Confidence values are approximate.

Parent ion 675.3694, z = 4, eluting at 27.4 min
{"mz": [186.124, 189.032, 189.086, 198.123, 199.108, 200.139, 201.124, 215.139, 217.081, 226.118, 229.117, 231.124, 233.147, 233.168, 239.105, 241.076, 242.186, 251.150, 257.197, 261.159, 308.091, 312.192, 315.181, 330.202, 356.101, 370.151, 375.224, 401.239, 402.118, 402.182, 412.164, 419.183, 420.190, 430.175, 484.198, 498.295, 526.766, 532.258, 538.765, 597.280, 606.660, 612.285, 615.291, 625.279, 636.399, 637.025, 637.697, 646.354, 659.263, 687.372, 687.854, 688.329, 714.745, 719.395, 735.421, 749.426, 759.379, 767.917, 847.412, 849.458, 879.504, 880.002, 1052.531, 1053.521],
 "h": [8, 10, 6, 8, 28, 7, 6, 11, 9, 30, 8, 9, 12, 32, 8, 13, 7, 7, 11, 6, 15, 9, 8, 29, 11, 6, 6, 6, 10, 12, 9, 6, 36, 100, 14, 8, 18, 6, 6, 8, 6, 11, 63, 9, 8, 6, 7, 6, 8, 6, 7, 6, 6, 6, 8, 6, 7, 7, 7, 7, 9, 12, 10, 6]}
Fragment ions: 186.124 is b3-H2O(2+); 215.139 is y2-H2O; 233.147 is y2; 233.168 is a2; 261.159 is b2; 312.192 is y3-H2O; 330.202 is y3; 401.239 is y4; 498.295 is b8(2+); 606.660 is y15(3+); 636.399 is b5-H2O; 879.504 is b14(2+); 880.002 is b14(2+) isotope
Likeliest peptide: FLKKHNLNPARKYFPQWEAPTL
How sure: 90%
Formula: C129H192N34O30
Calculated mass: 2697.4544 Da
Error: -2.2 ppm
Backbone bonds with an ion: 7 of 21
Residues whose order the peaks leave open: F1-L2, K3-L7, P9-F14, P15-E18, T21-L22

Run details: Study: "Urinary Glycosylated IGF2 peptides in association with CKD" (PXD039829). The sample material stems from Homo sapiens. Urine diluted with urea/NH4OH/SDS, 20 kDa ultrafiltration, PD-10 desalting, lyophilised, reconstituted in water; CE-MS/MS on Orbitrap Velos, positive mode, HCD top 20. Conditions of this sample: material: urine; method: CE-MS/MS, Orbitrap Velos, positive mode, HCD. The peptides were analyzed without enzymatic digestion.